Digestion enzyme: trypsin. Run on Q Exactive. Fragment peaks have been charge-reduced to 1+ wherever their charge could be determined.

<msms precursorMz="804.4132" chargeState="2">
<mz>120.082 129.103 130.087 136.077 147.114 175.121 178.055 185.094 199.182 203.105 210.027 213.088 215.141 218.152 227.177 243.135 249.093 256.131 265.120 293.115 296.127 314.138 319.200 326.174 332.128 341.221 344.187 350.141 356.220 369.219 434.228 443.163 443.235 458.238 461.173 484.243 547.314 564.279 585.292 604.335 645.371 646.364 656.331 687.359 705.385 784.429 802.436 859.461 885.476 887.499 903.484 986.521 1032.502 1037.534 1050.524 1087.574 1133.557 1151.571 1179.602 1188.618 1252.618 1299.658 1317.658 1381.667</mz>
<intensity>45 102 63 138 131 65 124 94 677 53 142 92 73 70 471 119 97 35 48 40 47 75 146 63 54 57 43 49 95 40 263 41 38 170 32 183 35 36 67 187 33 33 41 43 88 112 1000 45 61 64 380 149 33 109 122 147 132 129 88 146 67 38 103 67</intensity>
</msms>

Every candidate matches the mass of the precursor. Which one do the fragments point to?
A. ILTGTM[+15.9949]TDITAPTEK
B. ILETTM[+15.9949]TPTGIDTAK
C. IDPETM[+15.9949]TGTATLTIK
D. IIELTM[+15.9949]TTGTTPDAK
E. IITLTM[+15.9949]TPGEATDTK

ILETTM[+15.9949]TPTGIDTAK, listed as B. Matching b and y ions: 3 for A, 15 for B, 2 for C, 6 for D and 4 for E.

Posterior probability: 99%
Fragment annotation:
802.436	y(8)
199.182	a(2)
227.177	b(2)
903.484	y(9)
434.228	y(4)
604.335	y(6)
484.243	internal-PTGID
986.521	y(10)-CH4SO
1087.574	y(11)-CH4SO
319.200	y(3)
1188.618	y(12)-CH4SO
1133.557	y(11)-H2O
147.114	y(1)
1151.571	y(11)
1050.524	y(10)
243.135	internal-LE
784.429	y(8)-H2O
1317.658	y(13)-CH4SO
129.103	y(1)-H2O
249.093	internal-TM[+15.9949]
356.220	b(3)
185.094	internal-TT-H2O
705.385	y(7)
215.141	internal-LE-CO
218.152	y(2)
1252.618	y(12)
585.292	internal-PTGIDT
1381.667	y(13)
130.087	y(1)-NH3
885.476	y(9)-H2O
332.128	internal-TTM[+15.9949]-H2O
203.105	internal-TT
350.141	internal-TTM[+15.9949]
344.187	y(7)-H2O 2+
369.219	internal-PTGI
256.131	internal-PTG
547.314	y(5)
1032.502	y(10)-H2O